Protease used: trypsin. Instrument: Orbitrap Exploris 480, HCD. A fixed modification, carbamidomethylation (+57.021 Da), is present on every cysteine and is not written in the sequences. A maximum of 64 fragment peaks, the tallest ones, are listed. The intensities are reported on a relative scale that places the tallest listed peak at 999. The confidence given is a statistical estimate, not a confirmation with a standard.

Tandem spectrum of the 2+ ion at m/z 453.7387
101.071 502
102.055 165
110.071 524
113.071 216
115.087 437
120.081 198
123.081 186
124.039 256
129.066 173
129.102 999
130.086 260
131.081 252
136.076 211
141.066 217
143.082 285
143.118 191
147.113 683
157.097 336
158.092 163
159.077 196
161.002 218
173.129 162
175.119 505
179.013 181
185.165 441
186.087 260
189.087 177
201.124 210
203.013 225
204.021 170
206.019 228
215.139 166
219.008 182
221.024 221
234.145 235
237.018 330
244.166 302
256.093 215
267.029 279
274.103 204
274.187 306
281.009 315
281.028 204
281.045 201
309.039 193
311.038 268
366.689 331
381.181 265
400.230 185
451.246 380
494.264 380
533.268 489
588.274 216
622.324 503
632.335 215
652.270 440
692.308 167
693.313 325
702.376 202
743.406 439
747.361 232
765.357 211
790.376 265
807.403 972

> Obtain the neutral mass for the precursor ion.
Mass (neutral) 905.463 Da, computed as (m/z − 1.00728) × 2.

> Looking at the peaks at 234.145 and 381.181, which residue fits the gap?
The gap comes to 147.036. The residue that fits is methionine (M) with oxidation, residue mass 147.035.

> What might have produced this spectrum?
VGQQLM(+15.99)SK
Match probability: 0.99

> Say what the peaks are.
m/z 147.113: y1
m/z 234.145: y2
m/z 381.181: y3
m/z 494.264: y4
m/z 622.324: y5
m/z 807.403: y7
m/z 157.097: b2
m/z 130.086: y1-NH3
m/z 366.689: y6-H2O++
m/z 743.406: y7-CH4SO
m/z 790.376: y7-NH3
m/z 129.102: a2
m/z 101.071: imm Q
Apparently also in the isolation window: ASDVGSDVR/2 at m/z 453.22, with b2 159.077, y1 175.119, b3 274.103, y2 274.187, y5 533.268, y6 632.335, y7 747.361